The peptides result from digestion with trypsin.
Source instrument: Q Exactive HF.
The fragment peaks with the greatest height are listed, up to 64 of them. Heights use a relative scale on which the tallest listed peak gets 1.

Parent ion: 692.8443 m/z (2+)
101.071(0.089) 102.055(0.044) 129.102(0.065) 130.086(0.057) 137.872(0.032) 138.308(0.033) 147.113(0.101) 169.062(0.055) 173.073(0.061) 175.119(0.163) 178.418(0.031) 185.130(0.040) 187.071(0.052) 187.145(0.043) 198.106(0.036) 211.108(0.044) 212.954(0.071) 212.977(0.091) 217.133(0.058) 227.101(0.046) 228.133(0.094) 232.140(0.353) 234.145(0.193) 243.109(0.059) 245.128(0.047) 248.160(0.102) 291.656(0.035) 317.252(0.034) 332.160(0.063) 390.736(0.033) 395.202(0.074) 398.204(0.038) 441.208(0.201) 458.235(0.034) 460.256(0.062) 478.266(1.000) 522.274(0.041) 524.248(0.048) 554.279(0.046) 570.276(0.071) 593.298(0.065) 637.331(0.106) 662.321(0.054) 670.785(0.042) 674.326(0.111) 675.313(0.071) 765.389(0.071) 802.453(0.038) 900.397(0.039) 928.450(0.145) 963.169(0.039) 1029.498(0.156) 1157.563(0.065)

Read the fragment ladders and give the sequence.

The precursor at m/z 692.8443, charge 2+, has a neutral mass of 1383.674 Da.

y series (read from the C-terminus; start 19.018, water plus a proton):
y1 175.119: +156.101 = R
y2 232.140: +57.021 = G
y3 395.202: +163.062 = Y
y4 524.248: +129.046 = tentatively E
y5 637.331: +113.083 = L/I
y6 765.389: +128.058 = Q
y7 928.450: +163.061 = Y
y8 1029.498: +101.048 = T
y9 1157.563: +128.065 = Q
Between the last y ion and the whole peptide (MH+): 227.12 = perhaps A + R, or L/I + N, or Q + V (order unknown)

Together the steps give {227.12}QTYQL{129.046}YGR, with each open stretch written as its mass. I and L are not distinguished.

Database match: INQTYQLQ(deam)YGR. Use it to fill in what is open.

IN weighs 227.127, for the gap of 227.12.
Q(deam) weighs 129.043, for the gap of 129.046.
The peptide's calculated mass is 1383.678 Da.

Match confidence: 0.99
Fragment assignments: 101.07 (immonium Q) | 175.12 (y1) | 211.11 (b2-NH3) | 228.13 (b2) | 232.14 (y2) | 395.20 (y3) | 524.25 (y4) | 570.28 (y9-H2O 2+) | 637.33 (y5) | 765.39 (y6) | 928.45 (y7) | 1029.50 (y8) | 1157.56 (y9)